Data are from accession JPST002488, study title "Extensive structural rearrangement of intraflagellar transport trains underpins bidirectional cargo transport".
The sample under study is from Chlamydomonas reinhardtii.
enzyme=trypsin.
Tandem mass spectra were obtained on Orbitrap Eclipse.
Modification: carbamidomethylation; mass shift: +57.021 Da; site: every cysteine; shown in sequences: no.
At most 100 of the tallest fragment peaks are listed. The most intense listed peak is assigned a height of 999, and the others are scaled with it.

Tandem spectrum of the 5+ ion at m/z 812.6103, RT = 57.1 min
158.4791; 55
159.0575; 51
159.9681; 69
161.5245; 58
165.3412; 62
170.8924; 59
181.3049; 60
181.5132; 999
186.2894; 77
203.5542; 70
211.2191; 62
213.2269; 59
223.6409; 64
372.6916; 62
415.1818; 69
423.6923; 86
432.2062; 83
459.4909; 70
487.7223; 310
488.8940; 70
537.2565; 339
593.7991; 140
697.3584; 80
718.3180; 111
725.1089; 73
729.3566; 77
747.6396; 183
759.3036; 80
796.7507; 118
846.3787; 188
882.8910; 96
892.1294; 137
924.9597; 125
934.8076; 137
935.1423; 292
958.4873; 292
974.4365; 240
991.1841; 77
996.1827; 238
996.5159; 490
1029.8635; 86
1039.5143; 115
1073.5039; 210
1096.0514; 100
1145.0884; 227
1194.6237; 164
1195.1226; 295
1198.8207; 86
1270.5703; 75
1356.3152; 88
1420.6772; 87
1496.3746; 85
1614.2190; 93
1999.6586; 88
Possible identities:
1. DTRVDMQQVLAEADVVVITQGLDDHCHIPTLSAVANK	fairly high
Precursor error: -1.2 ppm
Intensity explained: 52%
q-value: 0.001
Protein: Metallo-beta-lactamase domain-containing protein (CHLRE_10g442950v5, A8II58)
Taxon: Chlamydomonas reinhardtii
Precursor neutral mass: 4058.015 Da
Residues whose order the peaks leave open: D1-M6, E12-A13, D14-V15, V17-K37
Fragment assignments: 1145.0884 (y21++) | 1194.6237 (y22++) | 796.7507 (y22+++) | 934.8076 (y26+++) | 958.4873 (y27+++) | 996.1827 (y28+++) | 718.3180 (b6) | 846.3787 (b7) | 423.6923 (b7++) | 974.4365 (b8) | 487.7223 (b8++) | 1073.5039 (b9) | 537.2565 (b9++) | 593.7991 (b10++) | 729.3566 (b13++) | 415.1818 (b7-NH3++) | 935.1423 (y26+++ isotope) | 996.5159 (y28+++ isotope) | 1195.1226 (y22++ isotope)